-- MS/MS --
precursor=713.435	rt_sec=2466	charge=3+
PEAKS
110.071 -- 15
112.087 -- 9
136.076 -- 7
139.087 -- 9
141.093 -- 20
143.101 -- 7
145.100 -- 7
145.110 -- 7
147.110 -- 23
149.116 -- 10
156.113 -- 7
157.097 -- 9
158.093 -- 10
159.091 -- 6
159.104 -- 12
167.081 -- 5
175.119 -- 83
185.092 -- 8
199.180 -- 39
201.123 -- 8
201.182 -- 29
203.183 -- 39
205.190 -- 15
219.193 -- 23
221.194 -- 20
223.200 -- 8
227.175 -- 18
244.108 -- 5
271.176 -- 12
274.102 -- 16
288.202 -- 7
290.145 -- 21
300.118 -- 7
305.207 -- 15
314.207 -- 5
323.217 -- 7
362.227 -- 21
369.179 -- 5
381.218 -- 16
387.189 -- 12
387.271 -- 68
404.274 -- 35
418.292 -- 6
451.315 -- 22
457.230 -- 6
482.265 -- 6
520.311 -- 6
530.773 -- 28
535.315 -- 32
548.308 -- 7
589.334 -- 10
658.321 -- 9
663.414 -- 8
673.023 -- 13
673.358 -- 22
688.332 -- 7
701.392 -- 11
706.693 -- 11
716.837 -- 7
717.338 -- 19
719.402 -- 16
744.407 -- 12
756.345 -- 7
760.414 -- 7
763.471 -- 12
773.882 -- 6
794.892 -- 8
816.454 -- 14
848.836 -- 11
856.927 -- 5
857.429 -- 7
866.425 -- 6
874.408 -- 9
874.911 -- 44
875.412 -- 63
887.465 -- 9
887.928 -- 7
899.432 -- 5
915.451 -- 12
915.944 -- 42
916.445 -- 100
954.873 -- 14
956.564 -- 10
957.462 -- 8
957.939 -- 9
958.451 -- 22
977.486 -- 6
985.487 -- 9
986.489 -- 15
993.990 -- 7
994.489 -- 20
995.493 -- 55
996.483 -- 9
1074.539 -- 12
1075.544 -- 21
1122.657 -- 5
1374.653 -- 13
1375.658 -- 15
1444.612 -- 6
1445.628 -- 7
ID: ILSADLVTAEELK(+304.21)K(+304.21)
Confidence in the match: 45%
Measured neutral mass: 2137.283 Da
Fragment assignments:
- a(2), 199.180
- y(1), 451.315
- b(2), 227.175
- y(8) 2+, 763.471
- y(12) 2+, 956.564
- y(6) 2+, 663.414
- b(3), 314.207

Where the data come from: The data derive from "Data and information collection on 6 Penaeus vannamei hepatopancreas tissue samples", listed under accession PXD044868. Sample organism: Penaeus vannamei. Experimental condition: material: hepatopancreas; treatment: white spot syndrome virus infection; time: 12 h post infection. The protease used was trypsin. Measurements were performed with Q Exactive HF as the instrument.